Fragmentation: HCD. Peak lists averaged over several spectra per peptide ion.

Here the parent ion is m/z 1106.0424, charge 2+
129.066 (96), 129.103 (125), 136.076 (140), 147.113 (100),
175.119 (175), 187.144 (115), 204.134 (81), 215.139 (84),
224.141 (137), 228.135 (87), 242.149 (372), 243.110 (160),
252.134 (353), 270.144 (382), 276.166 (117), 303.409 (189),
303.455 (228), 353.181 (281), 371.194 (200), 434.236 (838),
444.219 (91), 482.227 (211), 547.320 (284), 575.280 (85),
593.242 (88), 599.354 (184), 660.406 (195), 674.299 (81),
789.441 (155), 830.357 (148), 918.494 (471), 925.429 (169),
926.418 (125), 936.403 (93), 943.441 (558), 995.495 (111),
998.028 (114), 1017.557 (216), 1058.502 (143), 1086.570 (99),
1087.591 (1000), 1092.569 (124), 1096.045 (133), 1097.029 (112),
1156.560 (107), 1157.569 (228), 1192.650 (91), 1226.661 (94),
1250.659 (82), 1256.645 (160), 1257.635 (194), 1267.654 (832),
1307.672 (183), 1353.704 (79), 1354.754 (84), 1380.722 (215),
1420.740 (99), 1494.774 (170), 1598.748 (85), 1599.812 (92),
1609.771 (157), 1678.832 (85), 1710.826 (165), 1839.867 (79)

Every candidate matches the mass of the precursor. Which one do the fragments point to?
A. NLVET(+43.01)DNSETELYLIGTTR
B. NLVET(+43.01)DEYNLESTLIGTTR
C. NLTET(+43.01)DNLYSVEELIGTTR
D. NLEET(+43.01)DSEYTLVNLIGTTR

Best fit: C
b and y ions matched: 6 for A, 6 for B, 12 for C and 6 for D.

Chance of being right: 99%
Peaks accounted for:
434.236: y4
1267.654: y11
918.494: y8
547.320: y5
1017.557: y9
1380.722: y12
660.406: y6
175.119: y1
1494.774: y13
789.441: y7
136.076: imm(Y)
926.418: b8-H2O
276.166: y2
187.144: int LT-CO
1097.029: precursor-H2O++
1086.570: y10-H2O
228.135: b2
215.139: int LT